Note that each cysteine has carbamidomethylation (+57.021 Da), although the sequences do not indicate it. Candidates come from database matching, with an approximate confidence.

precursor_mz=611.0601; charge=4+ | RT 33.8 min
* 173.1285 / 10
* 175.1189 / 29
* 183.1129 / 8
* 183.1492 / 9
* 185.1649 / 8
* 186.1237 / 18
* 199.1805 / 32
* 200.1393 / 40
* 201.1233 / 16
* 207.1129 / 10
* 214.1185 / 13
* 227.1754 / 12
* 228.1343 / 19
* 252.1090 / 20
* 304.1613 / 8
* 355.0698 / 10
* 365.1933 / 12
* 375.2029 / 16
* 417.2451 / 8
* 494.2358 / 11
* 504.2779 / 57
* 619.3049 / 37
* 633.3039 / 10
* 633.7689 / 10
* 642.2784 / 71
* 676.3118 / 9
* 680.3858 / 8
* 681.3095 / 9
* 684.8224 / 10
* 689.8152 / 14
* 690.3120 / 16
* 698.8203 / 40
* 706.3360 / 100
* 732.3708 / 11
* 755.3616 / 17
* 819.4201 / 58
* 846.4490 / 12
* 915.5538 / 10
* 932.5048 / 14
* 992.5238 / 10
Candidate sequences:
1) GGHLEKDENSTDLLILSDSIER (99%)
Mods: none
Precursor error: +1.3 ppm
Share of listed intensity explained: 72%
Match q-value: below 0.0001
From protein: hydroxymethylpyrimidine kinase (thiD, B6ERA9)
Position in protein: 191-212
Observed mass: 2440.211 Da
Order taken from the database: G1-H3, K6-D12
Assignments: int. LS-CO = 173.1285, y1 = 175.1189, int. LS-H2O = 183.1129, int. LL-CO = 199.1805, int. LS = 201.1233, int. LL = 227.1754, b3 = 252.1090, y2 = 304.1613, b4 = 365.1933, y3 = 417.2451, b5 = 494.2358, y4 = 504.2779, y5 = 619.3049, b12-NH3(2+) = 633.7689, b12(2+) = 642.2784, b13-H2O(2+) = 689.8152, b13-NH3(2+) = 690.3120, b13(2+) = 698.8203, y6 = 706.3360, b14(2+) = 755.3616, y7 = 819.4201, y8 = 932.5048

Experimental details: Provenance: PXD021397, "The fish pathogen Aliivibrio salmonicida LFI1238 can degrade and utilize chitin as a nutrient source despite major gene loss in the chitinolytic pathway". The specimen is from Aliivibrio salmonicida LFI1238. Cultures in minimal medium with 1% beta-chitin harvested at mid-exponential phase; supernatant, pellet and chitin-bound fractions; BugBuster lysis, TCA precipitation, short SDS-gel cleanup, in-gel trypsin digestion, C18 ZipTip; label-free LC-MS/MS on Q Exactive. Peptides were produced with trypsin as the protease. Instrument: Q Exactive, HCD.